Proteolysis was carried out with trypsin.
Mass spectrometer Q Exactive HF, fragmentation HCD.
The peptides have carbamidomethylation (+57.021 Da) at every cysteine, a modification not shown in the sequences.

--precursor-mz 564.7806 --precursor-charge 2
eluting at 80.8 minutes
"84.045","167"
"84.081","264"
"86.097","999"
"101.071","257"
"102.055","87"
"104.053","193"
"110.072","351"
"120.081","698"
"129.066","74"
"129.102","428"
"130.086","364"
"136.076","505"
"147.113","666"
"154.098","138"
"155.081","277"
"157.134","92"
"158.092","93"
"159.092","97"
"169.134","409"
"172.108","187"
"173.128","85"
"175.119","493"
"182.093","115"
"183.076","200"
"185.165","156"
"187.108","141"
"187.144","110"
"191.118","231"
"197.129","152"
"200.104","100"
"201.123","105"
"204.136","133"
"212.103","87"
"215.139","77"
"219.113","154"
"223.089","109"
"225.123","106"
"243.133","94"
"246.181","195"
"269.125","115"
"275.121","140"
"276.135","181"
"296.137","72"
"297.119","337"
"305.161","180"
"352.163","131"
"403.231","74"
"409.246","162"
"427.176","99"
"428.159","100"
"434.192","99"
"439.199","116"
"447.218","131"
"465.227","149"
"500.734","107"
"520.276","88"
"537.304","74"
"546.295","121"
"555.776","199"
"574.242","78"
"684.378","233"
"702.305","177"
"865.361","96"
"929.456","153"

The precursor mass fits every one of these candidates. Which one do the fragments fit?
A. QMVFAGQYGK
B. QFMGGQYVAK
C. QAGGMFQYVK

The answer is QAGGMFQYVK, option C.

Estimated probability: 99%
Matched peaks:
mz,ion
84.05,imm. Q-NH3
84.08,imm. K-NH3
101.07,a1
104.05,imm. M
120.08,imm. F
129.07,int AG
129.10,y1-H2O
130.09,y1-NH3
136.08,imm. Y
147.11,y1
172.11,a2
182.09,b2-H2O
183.08,b2-NH3
200.10,b2
246.18,y2
276.14,int FQ
296.14,b4-H2O
297.12,b4-NH3
409.25,y3
427.18,b5-H2O
428.16,b5-NH3
439.20,int FQY
465.23,y8^2
520.28,y4-NH3
537.30,y4
555.78,prec-H2O^2
574.24,b6-H2O
684.38,y5
702.31,b7-H2O
865.36,b8-H2O
929.46,y8